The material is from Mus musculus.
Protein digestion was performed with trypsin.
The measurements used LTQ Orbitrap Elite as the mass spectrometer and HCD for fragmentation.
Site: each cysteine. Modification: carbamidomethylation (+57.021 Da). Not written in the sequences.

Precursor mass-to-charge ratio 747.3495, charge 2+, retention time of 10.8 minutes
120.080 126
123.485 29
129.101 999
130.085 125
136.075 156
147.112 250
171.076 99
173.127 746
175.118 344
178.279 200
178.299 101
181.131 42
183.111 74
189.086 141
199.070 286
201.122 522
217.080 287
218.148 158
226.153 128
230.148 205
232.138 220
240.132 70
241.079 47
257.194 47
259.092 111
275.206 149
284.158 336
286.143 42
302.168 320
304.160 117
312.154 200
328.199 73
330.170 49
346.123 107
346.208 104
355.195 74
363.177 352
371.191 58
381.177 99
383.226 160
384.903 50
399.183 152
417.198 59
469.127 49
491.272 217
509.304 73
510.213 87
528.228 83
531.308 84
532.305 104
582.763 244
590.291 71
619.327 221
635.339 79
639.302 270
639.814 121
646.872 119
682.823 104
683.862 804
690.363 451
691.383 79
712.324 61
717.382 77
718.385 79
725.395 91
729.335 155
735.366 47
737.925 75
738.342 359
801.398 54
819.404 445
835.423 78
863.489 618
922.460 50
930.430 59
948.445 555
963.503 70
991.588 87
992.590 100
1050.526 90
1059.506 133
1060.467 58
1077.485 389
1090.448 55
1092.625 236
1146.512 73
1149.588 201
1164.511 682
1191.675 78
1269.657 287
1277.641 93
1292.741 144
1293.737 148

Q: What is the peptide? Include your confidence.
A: ESLSEEEAQKMGR, probability 0.99

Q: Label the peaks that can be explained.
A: internal-SL-28 (173.127); y10 (1164.511); y8 (948.445); internal-SL (201.122); y6 (690.363); y7 (819.404); y9 (1077.485); precursor-18^2 (738.342); y3 (363.177); y1 (175.118); a3 (302.168); b2 (217.080); b2-18 (199.070); y11^2 (639.302); y10^2 (582.763); y5 (619.327); y2 (232.138); y4 (491.272); b3-18 (312.154); b4-18 (399.183); a2 (189.086); internal-SEE (346.123); y12^2 (682.823); b5-18 (528.228); internal-SL-18 (183.111); y10-18 (1146.512); b4 (417.198); y8-18 (930.430); y9-17 (1060.467); y7-18 (801.398)

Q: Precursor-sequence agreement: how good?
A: Compared with the calculated m/z (747.3487), the error amounts to +1.1 ppm.

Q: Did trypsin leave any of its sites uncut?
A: The count is 1, after K10.

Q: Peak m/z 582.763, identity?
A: The ion at m/z 582.763 is y10^2, corresponding to the last 10 residues (SEEEAQKMGR), charge 2+.

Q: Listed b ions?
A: b2 and b4.